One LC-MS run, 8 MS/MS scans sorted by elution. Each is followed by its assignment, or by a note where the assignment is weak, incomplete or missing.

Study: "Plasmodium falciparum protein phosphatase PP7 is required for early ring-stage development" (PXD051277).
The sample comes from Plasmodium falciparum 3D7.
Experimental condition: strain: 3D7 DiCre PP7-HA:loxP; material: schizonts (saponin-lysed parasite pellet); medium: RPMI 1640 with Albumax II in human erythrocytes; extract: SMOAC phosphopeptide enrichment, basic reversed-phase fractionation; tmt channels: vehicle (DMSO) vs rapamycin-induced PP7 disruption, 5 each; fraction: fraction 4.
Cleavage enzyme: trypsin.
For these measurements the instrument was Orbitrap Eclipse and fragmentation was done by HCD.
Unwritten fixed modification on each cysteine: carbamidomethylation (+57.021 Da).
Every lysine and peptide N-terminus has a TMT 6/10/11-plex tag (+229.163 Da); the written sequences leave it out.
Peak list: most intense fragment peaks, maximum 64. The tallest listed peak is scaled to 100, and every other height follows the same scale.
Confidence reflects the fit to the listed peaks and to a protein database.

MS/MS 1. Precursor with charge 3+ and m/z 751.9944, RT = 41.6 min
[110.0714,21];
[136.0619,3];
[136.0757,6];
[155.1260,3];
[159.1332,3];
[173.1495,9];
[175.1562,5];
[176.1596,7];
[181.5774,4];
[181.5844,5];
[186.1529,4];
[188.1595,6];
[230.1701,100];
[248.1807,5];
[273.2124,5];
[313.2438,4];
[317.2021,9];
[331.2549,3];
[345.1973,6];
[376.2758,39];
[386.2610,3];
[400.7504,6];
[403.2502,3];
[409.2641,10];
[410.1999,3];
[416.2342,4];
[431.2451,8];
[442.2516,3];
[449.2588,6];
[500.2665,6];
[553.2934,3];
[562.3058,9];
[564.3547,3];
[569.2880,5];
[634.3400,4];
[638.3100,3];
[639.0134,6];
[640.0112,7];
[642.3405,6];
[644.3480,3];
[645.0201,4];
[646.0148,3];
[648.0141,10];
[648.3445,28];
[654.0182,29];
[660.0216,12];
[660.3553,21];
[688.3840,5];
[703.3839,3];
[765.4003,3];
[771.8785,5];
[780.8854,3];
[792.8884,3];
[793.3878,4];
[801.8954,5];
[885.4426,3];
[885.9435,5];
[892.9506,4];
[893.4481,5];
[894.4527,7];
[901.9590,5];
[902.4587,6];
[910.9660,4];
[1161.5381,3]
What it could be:
1. SNS(ph)S(ph)SIY(ph)NDRERK	15%
2. SNS(ph)SS(ph)IY(ph)NDRERK	15%
3. SNS(ph)S(ph)S(ph)IYNDRERK	10%
Fragment ions (best match):
[110.0714,21] unassigned;
[136.0619,3] unassigned;
[136.0757,6] Y immonium;
[155.1260,3] unassigned;
[159.1332,3] unassigned;
[173.1495,9] unassigned;
[175.1562,5] unassigned;
[176.1596,7] unassigned;
[181.5774,4] unassigned;
[181.5844,5] unassigned;
[186.1529,4] unassigned;
[188.1595,6] unassigned;
[230.1701,100] tag ion;
[248.1807,5] unassigned;
[273.2124,5] unassigned;
[313.2438,4] unassigned;
[317.2021,9] b(1);
[331.2549,3] unassigned;
[345.1973,6] unassigned;
[376.2758,39] y(1);
[386.2610,3] unassigned;
[400.7504,6] y(4)-NH3++;
[403.2502,3] a(2);
[409.2641,10] y(4)++;
[410.1999,3] unassigned;
[416.2342,4] unassigned;
[431.2451,8] b(2);
[442.2516,3] unassigned;
[449.2588,6] unassigned;
[500.2665,6] b(3)-H3PO4;
[553.2934,3] unassigned;
[562.3058,9] unassigned;
[564.3547,3] unassigned;
[569.2880,5] unassigned;
[634.3400,4] unassigned;
[638.3100,3] unassigned;
[639.0134,6] unassigned;
[640.0112,7] unassigned;
[642.3405,6] unassigned;
[644.3480,3] unassigned;
[645.0201,4] unassigned;
[646.0148,3] unassigned;
[648.0141,10] unassigned;
[648.3445,28] unassigned;
[654.0182,29] unassigned;
[660.0216,12] unassigned;
[660.3553,21] unassigned;
[688.3840,5] unassigned;
[703.3839,3] unassigned;
[765.4003,3] unassigned;
[771.8785,5] unassigned;
[780.8854,3] unassigned;
[792.8884,3] unassigned;
[793.3878,4] unassigned;
[801.8954,5] unassigned;
[885.4426,3] unassigned;
[885.9435,5] unassigned;
[892.9506,4] unassigned;
[893.4481,5] unassigned;
[894.4527,7] unassigned;
[901.9590,5] unassigned;
[902.4587,6] unassigned;
[910.9660,4] unassigned;
[1161.5381,3] unassigned

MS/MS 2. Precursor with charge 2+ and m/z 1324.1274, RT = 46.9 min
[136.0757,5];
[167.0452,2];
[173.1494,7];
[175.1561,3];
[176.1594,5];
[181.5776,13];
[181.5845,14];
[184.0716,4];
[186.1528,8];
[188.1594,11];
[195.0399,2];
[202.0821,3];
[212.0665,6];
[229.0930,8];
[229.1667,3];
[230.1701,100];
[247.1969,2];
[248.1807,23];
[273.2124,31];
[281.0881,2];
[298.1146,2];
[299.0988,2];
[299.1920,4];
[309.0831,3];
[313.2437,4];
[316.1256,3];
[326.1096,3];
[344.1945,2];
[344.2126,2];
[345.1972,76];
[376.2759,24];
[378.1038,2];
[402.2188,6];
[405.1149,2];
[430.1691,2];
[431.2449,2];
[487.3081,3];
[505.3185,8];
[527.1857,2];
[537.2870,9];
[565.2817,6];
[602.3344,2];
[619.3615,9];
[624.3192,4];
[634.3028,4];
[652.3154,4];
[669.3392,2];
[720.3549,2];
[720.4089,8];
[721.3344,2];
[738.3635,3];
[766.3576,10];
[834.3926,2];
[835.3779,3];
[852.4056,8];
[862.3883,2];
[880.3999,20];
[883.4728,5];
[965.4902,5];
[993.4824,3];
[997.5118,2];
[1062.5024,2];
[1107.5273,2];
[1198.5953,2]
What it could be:
1. N(deam)GYSNNINNNNSNNYTNEK	98%
Modifications: deamidation on N1
Backbone bonds with an ion: 15 of 18
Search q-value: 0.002
Protein: Guanylate cyclase alpha (GCalpha, Q8IHY1)
Fragment ions:
[136.0757,5] Y immonium;
[167.0452,2] unassigned;
[173.1494,7] unassigned;
[175.1561,3] unassigned;
[176.1594,5] unassigned;
[181.5776,13] unassigned;
[181.5845,14] unassigned;
[184.0716,4] int SN-H2O;
[186.1528,8] unassigned;
[188.1594,11] unassigned;
[195.0399,2] unassigned;
[202.0821,3] int SN;
[212.0665,6] unassigned;
[229.0930,8] int NN;
[229.1667,3] unassigned;
[230.1701,100] tag ion;
[247.1969,2] unassigned;
[248.1807,23] unassigned;
[273.2124,31] unassigned;
[281.0881,2] unassigned;
[298.1146,2] int SNN-H2O;
[299.0988,2] unassigned;
[299.1920,4] unassigned;
[309.0831,3] unassigned;
[313.2437,4] unassigned;
[316.1256,3] int SNN;
[326.1096,3] unassigned;
[344.1945,2] unassigned;
[344.2126,2] unassigned;
[345.1972,76] b(1);
[376.2759,24] y(1);
[378.1038,2] unassigned;
[402.2188,6] b(2);
[405.1149,2] unassigned;
[430.1691,2] int NNNS;
[431.2449,2] unassigned;
[487.3081,3] y(2)-H2O;
[505.3185,8] y(2);
[527.1857,2] unassigned;
[537.2870,9] a(3);
[565.2817,6] b(3);
[602.3344,2] y(3)-NH3;
[619.3615,9] y(3);
[624.3192,4] a(4);
[634.3028,4] b(4)-H2O;
[652.3154,4] b(4);
[669.3392,2] unassigned;
[720.3549,2] unassigned;
[720.4089,8] y(4);
[721.3344,2] unassigned;
[738.3635,3] a(5);
[766.3576,10] b(5);
[834.3926,2] unassigned;
[835.3779,3] unassigned;
[852.4056,8] a(6);
[862.3883,2] b(6)-H2O;
[880.3999,20] b(6);
[883.4728,5] y(5);
[965.4902,5] a(7);
[993.4824,3] b(7);
[997.5118,2] y(6);
[1062.5024,2] unassigned;
[1107.5273,2] b(8);
[1198.5953,2] y(8)

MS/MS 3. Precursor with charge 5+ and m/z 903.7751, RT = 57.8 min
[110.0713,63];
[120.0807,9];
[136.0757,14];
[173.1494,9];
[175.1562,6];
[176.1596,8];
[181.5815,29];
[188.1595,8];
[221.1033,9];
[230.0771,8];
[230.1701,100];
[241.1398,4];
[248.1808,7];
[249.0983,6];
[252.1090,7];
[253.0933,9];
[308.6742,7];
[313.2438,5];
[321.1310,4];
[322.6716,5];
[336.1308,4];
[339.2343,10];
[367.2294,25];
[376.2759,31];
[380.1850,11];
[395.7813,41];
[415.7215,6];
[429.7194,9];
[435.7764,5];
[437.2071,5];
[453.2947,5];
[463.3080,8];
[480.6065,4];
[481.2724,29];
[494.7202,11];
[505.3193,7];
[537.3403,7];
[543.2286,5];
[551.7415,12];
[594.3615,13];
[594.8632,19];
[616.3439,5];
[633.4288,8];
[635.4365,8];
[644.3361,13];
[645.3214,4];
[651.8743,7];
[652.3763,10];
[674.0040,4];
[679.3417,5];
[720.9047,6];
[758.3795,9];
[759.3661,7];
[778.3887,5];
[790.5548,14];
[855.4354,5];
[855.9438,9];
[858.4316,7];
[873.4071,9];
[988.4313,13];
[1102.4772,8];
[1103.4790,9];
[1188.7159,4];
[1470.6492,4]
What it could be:
1. HNYNDDNMFNDQHNS(ph)IHT(ph)DM(ox)EHDNS(ph)VDGKK	50%
2. HNYNDDNM(ox)FNDQHNS(ph)IHT(ph)DMEHDNS(ph)VDGKK	30%
Fragment ions (best match):
[110.0713,63] H immonium;
[120.0807,9] F immonium;
[136.0757,14] Y immonium;
[173.1494,9] unassigned;
[175.1562,6] unassigned;
[176.1596,8] unassigned;
[181.5815,29] unassigned;
[188.1595,8] unassigned;
[221.1033,9] unassigned;
[230.0771,8] int ND;
[230.1701,100] tag ion;
[241.1398,4] b(2)++;
[248.1808,7] unassigned;
[249.0983,6] unassigned;
[252.1090,7] int HN;
[253.0933,9] int HD;
[308.6742,7] unassigned;
[313.2438,5] unassigned;
[321.1310,4] unassigned;
[322.6716,5] b(3)++;
[336.1308,4] unassigned;
[339.2343,10] a(1);
[367.2294,25] b(1);
[376.2759,31] y(1);
[380.1850,11] unassigned;
[395.7813,41] y(3)++;
[415.7215,6] unassigned;
[429.7194,9] unassigned;
[435.7764,5] unassigned;
[437.2071,5] b(5)++;
[453.2947,5] y(4)++;
[463.3080,8] unassigned;
[480.6065,4] unassigned;
[481.2724,29] b(2);
[494.7202,11] b(6)++;
[505.3193,7] unassigned;
[537.3403,7] y(6)-H3PO4++;
[543.2286,5] b(7)-NH3++;
[551.7415,12] b(7)++;
[594.3615,13] y(7)-H3PO4++;
[594.8632,19] y(7)-H3PO4++ 13C;
[616.3439,5] a(3);
[633.4288,8] unassigned;
[635.4365,8] unassigned;
[644.3361,13] b(3);
[645.3214,4] unassigned;
[651.8743,7] y(8)-H3PO4++;
[652.3763,10] y(8)-H3PO4++ 13C;
[674.0040,4] unassigned;
[679.3417,5] unassigned;
[720.9047,6] unassigned;
[758.3795,9] b(4);
[759.3661,7] unassigned;
[778.3887,5] unassigned;
[790.5548,14] y(3);
[855.4354,5] unassigned;
[855.9438,9] unassigned;
[858.4316,7] unassigned;
[873.4071,9] b(5);
[988.4313,13] b(6);
[1102.4772,8] b(7);
[1103.4790,9] b(7) 13C;
[1188.7159,4] unassigned;
[1470.6492,4] unassigned

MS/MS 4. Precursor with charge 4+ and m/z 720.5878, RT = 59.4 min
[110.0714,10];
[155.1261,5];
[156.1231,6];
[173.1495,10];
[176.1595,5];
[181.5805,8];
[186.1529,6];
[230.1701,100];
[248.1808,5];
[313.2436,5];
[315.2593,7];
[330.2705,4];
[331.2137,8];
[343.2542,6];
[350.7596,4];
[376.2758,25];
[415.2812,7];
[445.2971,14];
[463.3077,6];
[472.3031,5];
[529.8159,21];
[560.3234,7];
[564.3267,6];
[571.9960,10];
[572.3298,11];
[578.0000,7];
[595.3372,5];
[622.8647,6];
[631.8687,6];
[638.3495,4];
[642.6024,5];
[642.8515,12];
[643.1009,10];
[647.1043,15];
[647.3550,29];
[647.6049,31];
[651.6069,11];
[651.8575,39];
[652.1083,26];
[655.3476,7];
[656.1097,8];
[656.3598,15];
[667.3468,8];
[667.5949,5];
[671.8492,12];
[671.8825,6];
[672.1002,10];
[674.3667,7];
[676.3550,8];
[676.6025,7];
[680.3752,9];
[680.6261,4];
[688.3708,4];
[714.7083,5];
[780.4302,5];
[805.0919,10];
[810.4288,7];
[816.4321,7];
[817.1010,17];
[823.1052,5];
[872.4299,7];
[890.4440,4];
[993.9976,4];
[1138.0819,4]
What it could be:
1. IKENDS(ph)KNDS(ph)ENDS(ph)K	98%
Modifications: phosphorylation on S6, phosphorylation on S10 and phosphorylation on S14
Backbone bonds with an ion: 6 of 14
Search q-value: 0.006
Protein: Uncharacterized protein (PF3D7_1014900, Q8IJP6)
Fragment ions:
[110.0714,10] unassigned;
[155.1261,5] unassigned;
[156.1231,6] unassigned;
[173.1495,10] unassigned;
[176.1595,5] unassigned;
[181.5805,8] unassigned;
[186.1529,6] unassigned;
[230.1701,100] tag ion;
[248.1808,5] unassigned;
[313.2436,5] unassigned;
[315.2593,7] a(1);
[330.2705,4] unassigned;
[331.2137,8] unassigned;
[343.2542,6] b(1);
[350.7596,4] b(2)++;
[376.2758,25] y(1);
[415.2812,7] b(3)++;
[445.2971,14] y(2)-H3PO4;
[463.3077,6] unassigned;
[472.3031,5] b(4)++;
[529.8159,21] b(5)++;
[560.3234,7] y(3)-H3PO4;
[564.3267,6] b(6)-H3PO4++;
[571.9960,10] unassigned;
[572.3298,11] unassigned;
[578.0000,7] unassigned;
[595.3372,5] unassigned;
[622.8647,6] unassigned;
[631.8687,6] unassigned;
[638.3495,4] unassigned;
[642.6024,5] unassigned;
[642.8515,12] unassigned;
[643.1009,10] unassigned;
[647.1043,15] unassigned;
[647.3550,29] unassigned;
[647.6049,31] unassigned;
[651.6069,11] unassigned;
[651.8575,39] unassigned;
[652.1083,26] unassigned;
[655.3476,7] unassigned;
[656.1097,8] unassigned;
[656.3598,15] unassigned;
[667.3468,8] unassigned;
[667.5949,5] unassigned;
[671.8492,12] unassigned;
[671.8825,6] unassigned;
[672.1002,10] unassigned;
[674.3667,7] y(4)-H3PO4;
[676.3550,8] unassigned;
[676.6025,7] unassigned;
[680.3752,9] unassigned;
[680.6261,4] unassigned;
[688.3708,4] unassigned;
[714.7083,5] unassigned;
[780.4302,5] unassigned;
[805.0919,10] unassigned;
[810.4288,7] unassigned;
[816.4321,7] unassigned;
[817.1010,17] unassigned;
[823.1052,5] unassigned;
[872.4299,7] unassigned;
[890.4440,4] unassigned;
[993.9976,4] unassigned;
[1138.0819,4] unassigned

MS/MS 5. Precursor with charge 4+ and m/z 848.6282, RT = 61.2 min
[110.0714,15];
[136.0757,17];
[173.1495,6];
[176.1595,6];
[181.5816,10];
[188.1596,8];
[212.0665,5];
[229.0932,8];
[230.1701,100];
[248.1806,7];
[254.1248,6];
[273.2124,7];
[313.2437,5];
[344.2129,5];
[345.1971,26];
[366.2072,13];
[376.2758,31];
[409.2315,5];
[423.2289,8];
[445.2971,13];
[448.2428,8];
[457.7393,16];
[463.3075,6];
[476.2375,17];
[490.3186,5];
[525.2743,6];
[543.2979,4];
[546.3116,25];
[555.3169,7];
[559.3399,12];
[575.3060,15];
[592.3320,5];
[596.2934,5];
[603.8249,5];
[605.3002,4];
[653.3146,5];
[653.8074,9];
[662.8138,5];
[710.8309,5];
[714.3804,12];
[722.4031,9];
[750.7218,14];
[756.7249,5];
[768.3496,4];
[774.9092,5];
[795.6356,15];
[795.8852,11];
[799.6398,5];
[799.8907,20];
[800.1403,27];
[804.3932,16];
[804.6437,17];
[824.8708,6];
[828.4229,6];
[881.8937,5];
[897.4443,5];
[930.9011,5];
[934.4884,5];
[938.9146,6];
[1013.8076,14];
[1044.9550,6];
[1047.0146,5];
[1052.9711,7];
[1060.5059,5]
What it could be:
1. DMVRNS(ph)YNNN(deam)NNNNIDVNRY(ph)NSK	35%
2. DMVRNS(ph)YNN(deam)NNNNNIDVNRY(ph)NSK	30%
3. DMVRNS(ph)YNNNNN(deam)NNIDVNRY(ph)NSK	10%
4. DMVRNS(ph)YNNNN(deam)NNNIDVNRY(ph)NSK	5%
Protein: Protein CINCH (PF3D7_0407800, Q9U0K8)
Fragment ions (best match):
[110.0714,15] unassigned;
[136.0757,17] Y immonium;
[173.1495,6] unassigned;
[176.1595,6] unassigned;
[181.5816,10] unassigned;
[188.1596,8] unassigned;
[212.0665,5] unassigned;
[229.0932,8] unassigned;
[230.1701,100] tag ion;
[248.1806,7] unassigned;
[254.1248,6] unassigned;
[273.2124,7] unassigned;
[313.2437,5] unassigned;
[344.2129,5] unassigned;
[345.1971,26] b(1);
[366.2072,13] b(4)++;
[376.2758,31] y(1);
[409.2315,5] unassigned;
[423.2289,8] b(5)++;
[445.2971,13] y(2)-H2O;
[448.2428,8] a(2);
[457.7393,16] b(6)-H3PO4++;
[463.3075,6] y(2);
[476.2375,17] b(2);
[490.3186,5] unassigned;
[525.2743,6] unassigned;
[543.2979,4] unassigned;
[546.3116,25] unassigned;
[555.3169,7] unassigned;
[559.3399,12] y(3)-H2O;
[575.3060,15] b(3);
[592.3320,5] unassigned;
[596.2934,5] b(8)-H3PO4++;
[603.8249,5] unassigned;
[605.3002,4] unassigned;
[653.3146,5] b(9)-H3PO4++;
[653.8074,9] unassigned;
[662.8138,5] unassigned;
[710.8309,5] b(10)-H3PO4++;
[714.3804,12] b(4)-NH3;
[722.4031,9] unassigned;
[750.7218,14] unassigned;
[756.7249,5] unassigned;
[768.3496,4] unassigned;
[774.9092,5] unassigned;
[795.6356,15] unassigned;
[795.8852,11] unassigned;
[799.6398,5] unassigned;
[799.8907,20] unassigned;
[800.1403,27] unassigned;
[804.3932,16] unassigned;
[804.6437,17] unassigned;
[824.8708,6] b(12)-H3PO4++;
[828.4229,6] b(5)-NH3;
[881.8937,5] b(13)-H3PO4++;
[897.4443,5] unassigned;
[930.9011,5] unassigned;
[934.4884,5] unassigned;
[938.9146,6] b(14)-H3PO4++;
[1013.8076,14] unassigned;
[1044.9550,6] unassigned;
[1047.0146,5] unassigned;
[1052.9711,7] b(16)-H3PO4++;
[1060.5059,5] unassigned

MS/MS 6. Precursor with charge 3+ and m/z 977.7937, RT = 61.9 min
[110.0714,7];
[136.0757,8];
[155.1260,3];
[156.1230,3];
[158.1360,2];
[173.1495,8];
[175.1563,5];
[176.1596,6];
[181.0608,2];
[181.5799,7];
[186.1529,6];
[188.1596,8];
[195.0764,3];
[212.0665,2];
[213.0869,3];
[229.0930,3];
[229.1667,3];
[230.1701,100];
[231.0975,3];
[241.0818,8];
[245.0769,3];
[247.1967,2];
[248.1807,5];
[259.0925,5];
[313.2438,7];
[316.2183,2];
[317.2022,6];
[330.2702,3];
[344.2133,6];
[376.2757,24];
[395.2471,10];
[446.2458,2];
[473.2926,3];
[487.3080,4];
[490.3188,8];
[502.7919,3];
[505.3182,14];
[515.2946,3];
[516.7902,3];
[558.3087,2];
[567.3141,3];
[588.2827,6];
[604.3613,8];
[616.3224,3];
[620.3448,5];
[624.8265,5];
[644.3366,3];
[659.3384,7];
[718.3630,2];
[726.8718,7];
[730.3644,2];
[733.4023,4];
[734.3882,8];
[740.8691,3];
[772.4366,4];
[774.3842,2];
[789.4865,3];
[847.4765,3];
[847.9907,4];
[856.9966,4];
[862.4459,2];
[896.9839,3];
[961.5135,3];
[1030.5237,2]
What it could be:
1. SKDNETDS(ph)YYNNNLNDEK with an M+1 precursor	90%
2. SKDNET(ph)DSYYNNNLNDEK with an M+1 precursor	5%
Modifications: phosphorylation on S8
Backbone bonds with an ion: 11 of 17
Protein: Ribosome maturation protein SBDS, putative (PF3D7_1410900, Q8ILY6)
Fragment ions (best match):
[110.0714,7] unassigned;
[136.0757,8] Y immonium;
[155.1260,3] unassigned;
[156.1230,3] unassigned;
[158.1360,2] unassigned;
[173.1495,8] unassigned;
[175.1563,5] unassigned;
[176.1596,6] unassigned;
[181.0608,2] unassigned;
[181.5799,7] unassigned;
[186.1529,6] unassigned;
[188.1596,8] unassigned;
[195.0764,3] unassigned;
[212.0665,2] unassigned;
[213.0869,3] unassigned;
[229.0930,3] unassigned;
[229.1667,3] unassigned;
[230.1701,100] tag ion;
[231.0975,3] unassigned;
[241.0818,8] unassigned;
[245.0769,3] unassigned;
[247.1967,2] unassigned;
[248.1807,5] unassigned;
[259.0925,5] unassigned;
[313.2438,7] unassigned;
[316.2183,2] unassigned;
[317.2022,6] b(1);
[330.2702,3] unassigned;
[344.2133,6] unassigned;
[376.2757,24] y(1);
[395.2471,10] b(3)++;
[446.2458,2] unassigned;
[473.2926,3] unassigned;
[487.3080,4] y(2)-H2O;
[490.3188,8] unassigned;
[502.7919,3] unassigned;
[505.3182,14] y(2);
[515.2946,3] unassigned;
[516.7902,3] b(5)++;
[558.3087,2] b(6)-H2O++;
[567.3141,3] b(6)++;
[588.2827,6] unassigned;
[604.3613,8] unassigned;
[616.3224,3] unassigned;
[620.3448,5] y(3);
[624.8265,5] b(7)++;
[644.3366,3] unassigned;
[659.3384,7] b(8)-H3PO4++;
[718.3630,2] unassigned;
[726.8718,7] unassigned;
[730.3644,2] unassigned;
[733.4023,4] unassigned;
[734.3882,8] y(4);
[740.8691,3] b(9)-H3PO4++;
[772.4366,4] unassigned;
[774.3842,2] unassigned;
[789.4865,3] b(3);
[847.4765,3] y(5);
[847.9907,4] unassigned;
[856.9966,4] unassigned;
[862.4459,2] unassigned;
[896.9839,3] unassigned;
[961.5135,3] y(6);
[1030.5237,2] unassigned

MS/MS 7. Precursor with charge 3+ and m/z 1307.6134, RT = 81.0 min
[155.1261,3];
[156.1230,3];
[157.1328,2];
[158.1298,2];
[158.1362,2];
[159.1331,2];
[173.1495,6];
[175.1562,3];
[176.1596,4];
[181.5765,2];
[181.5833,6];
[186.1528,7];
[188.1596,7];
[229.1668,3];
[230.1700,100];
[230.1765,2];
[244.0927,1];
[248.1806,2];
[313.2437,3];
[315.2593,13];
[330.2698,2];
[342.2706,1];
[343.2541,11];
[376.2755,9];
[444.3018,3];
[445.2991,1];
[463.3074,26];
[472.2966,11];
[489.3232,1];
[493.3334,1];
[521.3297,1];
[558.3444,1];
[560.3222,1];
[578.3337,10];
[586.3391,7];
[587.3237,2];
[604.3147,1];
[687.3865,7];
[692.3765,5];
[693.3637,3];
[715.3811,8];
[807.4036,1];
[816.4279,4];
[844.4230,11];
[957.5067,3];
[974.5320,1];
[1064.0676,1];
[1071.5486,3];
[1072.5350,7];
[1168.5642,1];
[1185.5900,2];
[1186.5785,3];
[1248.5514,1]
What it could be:
1. IENEELNNVES(ph)DKYKS(ph)ENEDNDSK with an M+2 precursor	40%
2. IENEELN(deam)NVESDKY(ph)KS(ph)ENEDNDSK with an M+1 precursor	25%
3. IENEELNN(deam)VESDKY(ph)KS(ph)ENEDNDSK with an M+1 precursor	15%
4. IENEELNNVESDKY(ph)KS(ph)ENEDNDSK with an M+2 precursor	10%
Fragment ions (best match):
[155.1261,3] unassigned;
[156.1230,3] unassigned;
[157.1328,2] unassigned;
[158.1298,2] unassigned;
[158.1362,2] unassigned;
[159.1331,2] unassigned;
[173.1495,6] unassigned;
[175.1562,3] unassigned;
[176.1596,4] unassigned;
[181.5765,2] unassigned;
[181.5833,6] unassigned;
[186.1528,7] unassigned;
[188.1596,7] unassigned;
[229.1668,3] unassigned;
[230.1700,100] tag ion;
[230.1765,2] unassigned;
[244.0927,1] unassigned;
[248.1806,2] unassigned;
[313.2437,3] unassigned;
[315.2593,13] a(1);
[330.2698,2] unassigned;
[342.2706,1] unassigned;
[343.2541,11] b(1);
[376.2755,9] y(1);
[444.3018,3] a(2);
[445.2991,1] y(2)-H2O;
[463.3074,26] y(2);
[472.2966,11] b(2);
[489.3232,1] unassigned;
[493.3334,1] unassigned;
[521.3297,1] unassigned;
[558.3444,1] a(3);
[560.3222,1] y(3)-H2O;
[578.3337,10] y(3);
[586.3391,7] b(3);
[587.3237,2] unassigned;
[604.3147,1] unassigned;
[687.3865,7] a(4);
[692.3765,5] y(4);
[693.3637,3] unassigned;
[715.3811,8] b(4);
[807.4036,1] y(5);
[816.4279,4] a(5);
[844.4230,11] b(5);
[957.5067,3] b(6);
[974.5320,1] unassigned;
[1064.0676,1] unassigned;
[1071.5486,3] b(7);
[1072.5350,7] unassigned;
[1168.5642,1] b(8)-NH3;
[1185.5900,2] b(8);
[1186.5785,3] unassigned;
[1248.5514,1] y(9)-H3PO4

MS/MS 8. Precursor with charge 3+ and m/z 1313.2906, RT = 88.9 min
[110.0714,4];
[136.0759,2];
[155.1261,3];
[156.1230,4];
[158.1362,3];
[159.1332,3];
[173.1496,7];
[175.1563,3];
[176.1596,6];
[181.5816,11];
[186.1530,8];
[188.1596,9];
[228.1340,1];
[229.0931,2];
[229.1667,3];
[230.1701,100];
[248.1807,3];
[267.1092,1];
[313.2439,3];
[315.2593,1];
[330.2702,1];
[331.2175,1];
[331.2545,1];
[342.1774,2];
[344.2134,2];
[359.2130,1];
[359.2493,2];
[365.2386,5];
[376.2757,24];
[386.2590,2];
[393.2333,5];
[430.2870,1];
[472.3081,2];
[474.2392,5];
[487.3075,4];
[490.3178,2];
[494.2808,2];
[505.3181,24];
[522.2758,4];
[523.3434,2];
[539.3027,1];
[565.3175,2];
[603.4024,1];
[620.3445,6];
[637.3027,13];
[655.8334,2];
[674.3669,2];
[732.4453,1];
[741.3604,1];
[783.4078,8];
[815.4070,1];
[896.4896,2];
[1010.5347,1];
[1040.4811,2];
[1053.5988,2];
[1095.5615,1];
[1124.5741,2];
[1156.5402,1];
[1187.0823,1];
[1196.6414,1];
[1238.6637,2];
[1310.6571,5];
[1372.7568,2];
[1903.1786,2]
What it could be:
1. YEDSKNDENYKNS(ph)DDDINNIYDEK with an M+1 precursor	55%
2. YEDSKNDENY(ph)KNSDDDINNIYDEK with an M+1 precursor	30%
Protein: Uncharacterized protein (PF3D7_1345400, A0A5K1K9F6)
Fragment ions (best match):
[110.0714,4] unassigned;
[136.0759,2] Y immonium;
[155.1261,3] unassigned;
[156.1230,4] unassigned;
[158.1362,3] unassigned;
[159.1332,3] unassigned;
[173.1496,7] unassigned;
[175.1563,3] unassigned;
[176.1596,6] unassigned;
[181.5816,11] unassigned;
[186.1530,8] unassigned;
[188.1596,9] unassigned;
[228.1340,1] unassigned;
[229.0931,2] unassigned;
[229.1667,3] unassigned;
[230.1701,100] tag ion;
[248.1807,3] unassigned;
[267.1092,1] unassigned;
[313.2439,3] unassigned;
[315.2593,1] unassigned;
[330.2702,1] unassigned;
[331.2175,1] unassigned;
[331.2545,1] unassigned;
[342.1774,2] int INN;
[344.2134,2] unassigned;
[359.2130,1] unassigned;
[359.2493,2] y(1)-NH3;
[365.2386,5] a(1);
[376.2757,24] y(1);
[386.2590,2] unassigned;
[393.2333,5] b(1);
[430.2870,1] unassigned;
[472.3081,2] unassigned;
[474.2392,5] unassigned;
[487.3075,4] y(2)-H2O;
[490.3178,2] unassigned;
[494.2808,2] a(2);
[505.3181,24] y(2);
[522.2758,4] b(2);
[523.3434,2] unassigned;
[539.3027,1] unassigned;
[565.3175,2] unassigned;
[603.4024,1] unassigned;
[620.3445,6] y(3);
[637.3027,13] b(3);
[655.8334,2] b(7)++;
[674.3669,2] int DSKN;
[732.4453,1] unassigned;
[741.3604,1] unassigned;
[783.4078,8] y(4);
[815.4070,1] unassigned;
[896.4896,2] y(5);
[1010.5347,1] y(6);
[1040.4811,2] unassigned;
[1053.5988,2] unassigned;
[1095.5615,1] unassigned;
[1124.5741,2] y(7);
[1156.5402,1] unassigned;
[1187.0823,1] unassigned;
[1196.6414,1] unassigned;
[1238.6637,2] unassigned;
[1310.6571,5] b(7);
[1372.7568,2] unassigned;
[1903.1786,2] unassigned